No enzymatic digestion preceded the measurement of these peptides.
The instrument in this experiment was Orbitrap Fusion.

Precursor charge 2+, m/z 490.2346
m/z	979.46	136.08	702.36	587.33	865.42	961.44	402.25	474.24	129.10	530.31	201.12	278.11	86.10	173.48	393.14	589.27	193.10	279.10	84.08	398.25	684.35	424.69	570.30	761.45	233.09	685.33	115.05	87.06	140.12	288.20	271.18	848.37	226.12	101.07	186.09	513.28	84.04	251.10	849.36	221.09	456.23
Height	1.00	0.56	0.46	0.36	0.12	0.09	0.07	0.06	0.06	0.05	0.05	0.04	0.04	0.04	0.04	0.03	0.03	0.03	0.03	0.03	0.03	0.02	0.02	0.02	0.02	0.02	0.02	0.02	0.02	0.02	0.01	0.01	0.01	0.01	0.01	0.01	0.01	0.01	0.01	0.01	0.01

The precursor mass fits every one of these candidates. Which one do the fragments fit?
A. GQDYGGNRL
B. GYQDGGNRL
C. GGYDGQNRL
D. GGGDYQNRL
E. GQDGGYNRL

C = GGYDGQNRL.

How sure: very high
Assigned peaks: imm(Q-NH3) 84.04; imm(L/I) 86.10; a2 87.06; imm(Q) 101.07; b2 115.05; imm(Y) 136.08; internal GQ 186.09; internal GY-CO 193.10; internal GY 221.09; internal YD-CO 251.10; y2-NH3 271.18; b3 278.11; internal YD 279.10; y2 288.20; b4 393.14; y3 402.25; b8^2 424.69; internal GQNR 456.23; y4-NH3 513.28; y4 530.31; y5-NH3 570.30; y5 587.33; y6-H2O 684.35; y6-NH3 685.33; y6 702.36; b8 848.37; y7 865.42; prec 979.46